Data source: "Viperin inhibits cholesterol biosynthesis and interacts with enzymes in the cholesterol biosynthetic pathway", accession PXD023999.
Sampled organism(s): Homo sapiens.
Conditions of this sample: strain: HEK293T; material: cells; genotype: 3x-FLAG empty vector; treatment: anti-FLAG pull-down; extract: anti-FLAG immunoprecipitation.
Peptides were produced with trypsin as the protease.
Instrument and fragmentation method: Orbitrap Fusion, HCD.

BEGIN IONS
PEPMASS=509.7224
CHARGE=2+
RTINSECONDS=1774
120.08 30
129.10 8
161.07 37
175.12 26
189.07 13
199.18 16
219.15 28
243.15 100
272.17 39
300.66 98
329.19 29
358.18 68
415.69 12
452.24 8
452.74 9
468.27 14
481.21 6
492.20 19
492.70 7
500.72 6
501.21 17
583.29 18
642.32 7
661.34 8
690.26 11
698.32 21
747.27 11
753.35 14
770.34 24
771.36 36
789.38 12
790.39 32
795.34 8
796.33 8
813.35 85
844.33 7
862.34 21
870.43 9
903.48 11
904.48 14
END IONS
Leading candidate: GMDDDRGPR
ID confidence: high
Modified residues: none
Elemental formula: C38H63N15O16S
Precursor error: +0.4 ppm
Matched intensity: 65%
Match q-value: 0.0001
Organism: Homo sapiens
Precursor neutral mass: 1017.430 Da
Residues the ladder does not order: none
Fragment matches: a2 161.07, y1 175.12, b2 189.07, y4++ 243.15, y2 272.17, y5++ 300.66, y3 329.19, y6++ 358.18, y7++ 415.69, y4-NH3 468.27, y8++ 481.21, parent-H2O++ 500.72, parent-NH3++ 501.21, y5-NH3 583.29, b6 690.26, y6-NH3 698.32, b7 747.27, y7-NH3 813.35, b8 844.33
Probable second peptide in the scan: FVEEQHTK, charge 2, m/z 509.25; its peaks: y5 642.32, b6 770.34, y6 771.36, y7 870.43